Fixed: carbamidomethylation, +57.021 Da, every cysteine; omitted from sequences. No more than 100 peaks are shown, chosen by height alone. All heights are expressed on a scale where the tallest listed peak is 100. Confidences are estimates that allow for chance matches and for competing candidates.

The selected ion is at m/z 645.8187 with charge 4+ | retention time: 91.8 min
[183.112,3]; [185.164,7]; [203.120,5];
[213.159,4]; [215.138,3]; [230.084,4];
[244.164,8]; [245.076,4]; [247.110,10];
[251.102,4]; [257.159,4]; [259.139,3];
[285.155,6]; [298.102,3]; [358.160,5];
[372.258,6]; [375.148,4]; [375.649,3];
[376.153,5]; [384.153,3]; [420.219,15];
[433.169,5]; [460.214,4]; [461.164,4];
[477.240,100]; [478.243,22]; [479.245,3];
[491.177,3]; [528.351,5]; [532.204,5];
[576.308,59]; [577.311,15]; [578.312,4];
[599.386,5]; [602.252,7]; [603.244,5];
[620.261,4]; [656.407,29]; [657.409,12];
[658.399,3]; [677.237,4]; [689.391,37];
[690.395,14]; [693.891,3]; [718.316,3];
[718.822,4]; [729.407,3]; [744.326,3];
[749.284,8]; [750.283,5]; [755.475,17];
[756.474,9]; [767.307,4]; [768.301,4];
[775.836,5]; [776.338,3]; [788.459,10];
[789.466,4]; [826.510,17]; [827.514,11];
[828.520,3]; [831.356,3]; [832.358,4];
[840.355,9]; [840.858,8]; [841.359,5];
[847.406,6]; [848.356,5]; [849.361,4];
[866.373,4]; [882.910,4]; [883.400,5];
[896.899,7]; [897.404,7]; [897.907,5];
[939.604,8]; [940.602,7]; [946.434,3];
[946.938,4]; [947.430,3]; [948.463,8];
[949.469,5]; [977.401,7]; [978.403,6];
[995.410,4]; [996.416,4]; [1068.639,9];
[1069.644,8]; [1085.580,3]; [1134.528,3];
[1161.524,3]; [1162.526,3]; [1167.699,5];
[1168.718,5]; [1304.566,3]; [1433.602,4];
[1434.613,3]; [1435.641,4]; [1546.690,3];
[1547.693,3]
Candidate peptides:
* VM(+15.99)EDADMKKEEIDEIVLVGGSTR (confidence 0.99)
Formula: C107H182N28O41S2
Intensity explained: 53%
Bond coverage: 12 of 22
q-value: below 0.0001
Observed mass: 2579.246 Da
Stretches of unproven order: V1-M2, A5-D6, M7-I12, G20-R23
Peak assignments:
183.112,b2-64
185.164,IV-28 internal
213.159,IV internal
245.076,ED internal
247.110,b2
259.139,y2-17
358.160,EID internal
376.153,b3
420.219,y4
460.214,y5-17
477.240,y5
478.243,y5 iso1
479.245,y5 iso2
491.177,b4
576.308,y6
577.311,y6 iso1
578.312,y6 iso2
677.237,b6
689.391,y7
690.395,y7 iso1
718.316,b12^2+
718.822,b12^2+ iso1
775.836,b13^2+
776.338,b13^2+ iso1
788.459,y8
789.466,y8 iso1
831.356,b14-18^2+
840.355,b14^2+
840.858,b14^2+ iso1
841.359,b14^2+ iso2
896.899,b15^2+
897.404,b15^2+ iso1
897.907,b15^2+ iso2
946.434,b16^2+
946.938,b16^2+ iso1
1435.641,b12

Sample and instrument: The sample material stems from Mytilus edulis. Recorded for this sample: material: digestive gland mitochondria; extract: phosphoprotein enrichment; treatment: normoxic control. Digestion protease: trypsin. MS used: Q Exactive.